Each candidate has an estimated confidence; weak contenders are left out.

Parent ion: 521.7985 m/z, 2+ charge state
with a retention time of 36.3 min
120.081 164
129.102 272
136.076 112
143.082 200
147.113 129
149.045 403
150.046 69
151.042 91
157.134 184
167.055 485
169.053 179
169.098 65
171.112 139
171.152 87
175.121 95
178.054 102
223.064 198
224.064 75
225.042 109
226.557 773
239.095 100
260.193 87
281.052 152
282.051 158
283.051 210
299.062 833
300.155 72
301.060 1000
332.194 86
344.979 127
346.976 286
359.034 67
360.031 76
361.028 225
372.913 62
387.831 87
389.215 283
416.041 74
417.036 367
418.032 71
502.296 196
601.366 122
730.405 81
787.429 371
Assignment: AALGEVIGQGK 0.99
Matched intensity: 19%
Bonds covered: 8 of 10
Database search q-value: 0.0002
Source protein: Glycoside hydrolase family 5 domain-containing protein (FOMPIDRAFT_139258, S8ECE4)
Residues: 49-59
Observed mass: 1041.582 Da
Residues the ladder does not order: Q9-G10
Peak annotations:
129.102: y1-H2O
143.082: b2
147.113: y1
332.194: y3
389.215: y4
502.296: y5
601.366: y6
730.405: y7
787.429: y8

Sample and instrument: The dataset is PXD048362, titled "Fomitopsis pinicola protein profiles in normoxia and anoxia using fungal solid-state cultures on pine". Source organism: Fomitopsis pinicola. Peptides were generated by digestion with trypsin. The instrument was Orbitrap Exploris 480.